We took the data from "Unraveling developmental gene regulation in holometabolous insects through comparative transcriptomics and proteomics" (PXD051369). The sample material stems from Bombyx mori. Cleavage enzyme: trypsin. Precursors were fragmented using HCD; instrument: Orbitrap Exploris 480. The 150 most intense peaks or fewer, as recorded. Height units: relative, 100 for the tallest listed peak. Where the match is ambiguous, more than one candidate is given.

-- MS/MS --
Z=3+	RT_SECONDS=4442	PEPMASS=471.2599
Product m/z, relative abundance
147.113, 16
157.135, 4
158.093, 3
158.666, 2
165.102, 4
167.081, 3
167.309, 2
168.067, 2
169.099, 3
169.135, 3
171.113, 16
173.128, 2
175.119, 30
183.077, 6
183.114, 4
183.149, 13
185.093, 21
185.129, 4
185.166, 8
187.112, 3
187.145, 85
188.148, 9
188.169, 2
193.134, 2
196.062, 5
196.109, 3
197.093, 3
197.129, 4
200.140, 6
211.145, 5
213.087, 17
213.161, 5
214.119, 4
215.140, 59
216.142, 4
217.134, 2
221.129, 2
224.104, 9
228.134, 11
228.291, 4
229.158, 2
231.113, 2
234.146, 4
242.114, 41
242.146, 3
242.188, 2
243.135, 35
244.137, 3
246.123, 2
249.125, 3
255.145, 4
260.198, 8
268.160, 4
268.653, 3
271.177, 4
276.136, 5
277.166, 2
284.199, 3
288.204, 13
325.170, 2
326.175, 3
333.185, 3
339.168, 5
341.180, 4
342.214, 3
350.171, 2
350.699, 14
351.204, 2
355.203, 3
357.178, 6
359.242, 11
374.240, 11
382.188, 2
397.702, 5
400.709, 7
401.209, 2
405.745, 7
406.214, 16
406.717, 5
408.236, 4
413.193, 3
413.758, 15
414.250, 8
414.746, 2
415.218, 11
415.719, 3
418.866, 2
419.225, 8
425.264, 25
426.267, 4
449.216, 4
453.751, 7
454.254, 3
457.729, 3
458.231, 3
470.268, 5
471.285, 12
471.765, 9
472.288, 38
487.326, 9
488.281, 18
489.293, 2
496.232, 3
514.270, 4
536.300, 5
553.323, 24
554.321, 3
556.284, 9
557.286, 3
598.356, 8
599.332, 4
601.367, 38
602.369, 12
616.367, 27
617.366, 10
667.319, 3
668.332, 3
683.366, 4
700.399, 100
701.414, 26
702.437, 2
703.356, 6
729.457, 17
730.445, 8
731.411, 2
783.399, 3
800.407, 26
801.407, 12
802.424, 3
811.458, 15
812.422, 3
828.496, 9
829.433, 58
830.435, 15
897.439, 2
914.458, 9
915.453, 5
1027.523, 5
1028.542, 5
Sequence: TLAVLNPFHGQSK, near certain
Molecular formula: C64H102N18O18; Error: -2.9 ppm; Intensity explained: 23%; Backbone bonds with an ion: 9 of 12; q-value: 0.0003; Protein: Protein YIPF (101744716, A0A8R2ANA8); Species: Bombyx mori; Precursor neutral mass: 1410.758 Da; Order taken from the database: T1-L2, A3-V4, G10-Q11
Peak identities: 147.113 (y1), 187.145 (a2), 188.148 (a2 isotope), 197.129 (b2-H2O), 215.140 (b2), 216.142 (b2 isotope), 234.146 (y2), 284.199 (LAV internal), 382.188 (PFH internal), 400.709 (y7²⁺), 401.209 (y7²⁺ isotope), 419.225 (y4), 449.216 (y8-NH3²⁺), 457.729 (y8²⁺), 458.231 (y8²⁺ isotope), 488.281 (b9-H2O²⁺), 496.232 (NPFH internal), 514.270 (y9²⁺), 556.284 (y5), 557.286 (y5 isotope), 599.332 (y11²⁺), 703.356 (y6), 800.407 (y7), 801.407 (y7 isotope), 914.458 (y8), 1027.523 (y9)